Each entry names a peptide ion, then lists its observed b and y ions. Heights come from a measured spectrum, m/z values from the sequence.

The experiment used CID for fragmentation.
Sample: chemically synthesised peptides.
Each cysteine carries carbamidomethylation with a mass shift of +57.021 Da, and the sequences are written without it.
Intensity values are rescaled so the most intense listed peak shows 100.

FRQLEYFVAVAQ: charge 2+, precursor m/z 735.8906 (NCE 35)
1324.705,36 b(11)
1253.668,94 b(10)
1167.604,2 y(10)
1154.599,30 b(9)
1083.562,39 b(8)
1039.546,4 y(9)
984.494,14 b(7)
926.462,3 y(8)
837.425,18 b(6)
797.419,16 y(7)
674.362,23 b(5)
662.856,92 b(11)++
634.356,20 y(6)
627.338,100 b(10)++
577.803,48 b(9)++
545.319,2 b(4)
542.285,8 b(8)++
487.287,9 y(5)
388.219,17 y(4)
317.182,9 y(3)
304.177,2 b(2)
218.114,12 y(2)

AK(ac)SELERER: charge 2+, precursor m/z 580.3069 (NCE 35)
985.495,39 b(8)
918.464,5 y(7)
856.452,6 b(7)
831.432,2 y(6)
702.389,8 y(5)
700.351,4 b(6)
589.305,2 y(4)
571.309,100 b(5)
544.788,11 y(8)++
493.251,23 b(8)++
460.263,30 y(3)
458.225,4 b(4)
428.730,1 b(7)++
416.220,2 y(6)++
351.698,11 y(5)++
329.182,6 b(3)
304.162,8 y(2)
286.158,7 b(5)++
242.150,13 b(2)
175.119,8 y(1)

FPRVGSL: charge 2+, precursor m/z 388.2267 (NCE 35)
644.352,42 b(6)
628.378,95 y(6)
557.319,20 b(5)
531.325,54 y(5)
500.298,14 b(4)
401.230,11 b(3)
375.224,11 y(4)
322.679,16 b(6)++
314.692,100 y(6)++
279.163,3 b(5)++
276.155,4 y(3)
245.128,11 b(2)
219.134,17 y(2)
132.102,16 y(1)